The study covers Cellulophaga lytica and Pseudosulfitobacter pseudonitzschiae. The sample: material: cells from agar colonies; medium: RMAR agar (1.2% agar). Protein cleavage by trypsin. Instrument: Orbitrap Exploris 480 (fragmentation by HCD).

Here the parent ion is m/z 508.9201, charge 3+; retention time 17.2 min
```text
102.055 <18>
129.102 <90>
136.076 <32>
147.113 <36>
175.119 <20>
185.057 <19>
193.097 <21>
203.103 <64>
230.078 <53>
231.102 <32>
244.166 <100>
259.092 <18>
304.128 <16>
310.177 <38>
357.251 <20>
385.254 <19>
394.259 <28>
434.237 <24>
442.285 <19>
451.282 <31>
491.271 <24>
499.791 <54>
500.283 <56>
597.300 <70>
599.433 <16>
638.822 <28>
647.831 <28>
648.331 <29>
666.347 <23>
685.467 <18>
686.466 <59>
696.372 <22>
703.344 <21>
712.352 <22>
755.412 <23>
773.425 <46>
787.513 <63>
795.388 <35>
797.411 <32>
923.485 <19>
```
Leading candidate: TEEELKEAGVEYK
Assignment confidence: high
PTMs: none | Molecular formula: C66H105N15O26 | Theoretical neutral mass: 1523.7355 Da | Mass error: +1.9 ppm | Intensity explained: 35% | Backbone bonds with an ion: 7 of 12 | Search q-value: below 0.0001 | From protein: Dihydrolipoyl dehydrogenase (Celly_3023, F0RCV8) | Position in protein: 384-396 | Measured neutral mass: 1523.738 Da | Residues whose order the peaks leave open: E3-L5, A8-E11
Fragment matches: {"147.113": "y1", "310.177": "y2", "666.347": "y6", "795.388": "y7", "923.485": "y8", "647.831": "y11^2", "712.352": "y12^2", "129.102": "y1-H2O", "648.331": "y6-H2O", "638.822": "y11-H2O^2", "703.344": "y12-H2O^2", "203.103": "a2", "102.055": "Imm-E", "136.076": "Imm-Y"}